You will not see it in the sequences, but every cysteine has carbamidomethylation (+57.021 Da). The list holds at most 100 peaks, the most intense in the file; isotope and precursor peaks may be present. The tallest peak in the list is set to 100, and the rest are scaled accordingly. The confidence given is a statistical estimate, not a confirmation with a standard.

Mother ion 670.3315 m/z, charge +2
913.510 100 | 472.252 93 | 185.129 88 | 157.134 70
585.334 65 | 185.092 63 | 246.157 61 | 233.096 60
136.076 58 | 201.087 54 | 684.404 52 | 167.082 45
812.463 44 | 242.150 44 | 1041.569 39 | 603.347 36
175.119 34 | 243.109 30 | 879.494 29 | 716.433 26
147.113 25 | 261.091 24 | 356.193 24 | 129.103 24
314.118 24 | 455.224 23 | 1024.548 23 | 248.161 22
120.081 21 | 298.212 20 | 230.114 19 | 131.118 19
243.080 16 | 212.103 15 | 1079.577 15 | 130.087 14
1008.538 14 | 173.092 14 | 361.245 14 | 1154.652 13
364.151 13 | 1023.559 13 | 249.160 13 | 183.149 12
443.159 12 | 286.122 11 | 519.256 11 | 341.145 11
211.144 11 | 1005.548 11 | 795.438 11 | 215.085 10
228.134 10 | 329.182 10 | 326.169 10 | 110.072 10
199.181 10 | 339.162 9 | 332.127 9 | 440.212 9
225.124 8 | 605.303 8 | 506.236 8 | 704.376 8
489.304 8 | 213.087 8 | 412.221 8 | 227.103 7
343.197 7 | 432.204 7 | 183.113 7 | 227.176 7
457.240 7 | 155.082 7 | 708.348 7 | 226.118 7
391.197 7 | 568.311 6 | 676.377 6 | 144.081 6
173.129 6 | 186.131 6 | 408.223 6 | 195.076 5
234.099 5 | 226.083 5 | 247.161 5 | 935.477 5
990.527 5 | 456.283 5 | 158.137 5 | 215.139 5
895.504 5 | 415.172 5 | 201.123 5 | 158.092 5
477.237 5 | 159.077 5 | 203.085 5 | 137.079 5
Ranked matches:
- EMAEYINQITK	99%
PTMs: none
Molecular formula: C58H94N14O20S
Theoretical neutral mass: 1338.6490 Da
Precursor mass error: -0.4 ppm
Intensity explained: 30%
Bond coverage: 9 of 10
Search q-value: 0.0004
Neutral mass: 1338.648 Da
Peak annotations: 147.113 is y1 | 248.161 is y2 | 361.245 is y3 | 489.304 is y4 | 603.347 is y5 | 716.433 is y6 | 879.494 is y7 | 1008.538 is y8 | 1079.577 is y9 | 261.091 is b2 | 332.127 is b3 | 129.103 is y1-H2O | 130.087 is y1-NH3 | 585.334 is y5-H2O | 990.527 is y8-H2O | 243.080 is b2-H2O | 314.118 is b3-H2O | 443.159 is b4-H2O | 233.096 is a2 | 343.197 is internal QIT | 356.193 is internal INQ | 364.151 is internal AEY | 391.197 is internal YIN | 457.240 is internal NQIT | 477.237 is internal AEYI | 519.256 is internal YINQ | 136.076 is imm Y | 137.079 is imm Y M+1 | 234.099 is a2 M+1

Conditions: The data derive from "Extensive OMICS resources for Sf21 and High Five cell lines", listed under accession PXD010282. The study covers Spodoptera frugiperda and Trichoplusia ni. The sample: strain: Sf21; material: cells; extract: tryptic peptides, high pH reversed-phase prefractionated; method: MaxQuant Andromeda peak list, HCD FTMS. The enzyme used for digestion was trypsin. The peak lists were processed by MaxQuant, which moves fragments of known charge to their 1+ m/z.